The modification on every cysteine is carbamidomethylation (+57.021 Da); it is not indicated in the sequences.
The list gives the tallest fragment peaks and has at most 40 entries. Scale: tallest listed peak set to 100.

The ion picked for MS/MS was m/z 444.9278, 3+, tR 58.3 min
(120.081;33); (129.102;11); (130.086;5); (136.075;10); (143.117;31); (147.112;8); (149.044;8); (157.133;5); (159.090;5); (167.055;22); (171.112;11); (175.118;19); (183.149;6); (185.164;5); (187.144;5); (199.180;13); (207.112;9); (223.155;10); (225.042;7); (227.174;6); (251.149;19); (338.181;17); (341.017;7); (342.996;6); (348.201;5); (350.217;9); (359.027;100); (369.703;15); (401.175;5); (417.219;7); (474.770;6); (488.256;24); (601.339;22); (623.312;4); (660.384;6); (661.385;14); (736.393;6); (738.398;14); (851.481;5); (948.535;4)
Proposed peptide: GLLTPLHLAAGNR
Confidence in the match: confident, 99%
Alternative assignments: none close
Elemental formula: C59H101N19O16 | Bonds covered: 8 of 12 | Observed mass: 1331.762 Da
Assignments: 143.117 a2 | 171.112 b2 | 175.118 y1 | 348.201 int(PLH) | 369.703 y7++ | 417.219 y4 | 474.770 y9++ | 488.256 y5 | 601.339 y6 | 738.398 y7 | 851.481 y8 | 948.535 y9

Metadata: Organism(s): Mus musculus. Sample details: material: male germ cells; fraction: fraction 5. Peptides were generated by digestion with trypsin. Peptides were fragmented with HCD and the spectra were recorded on Q Exactive HF.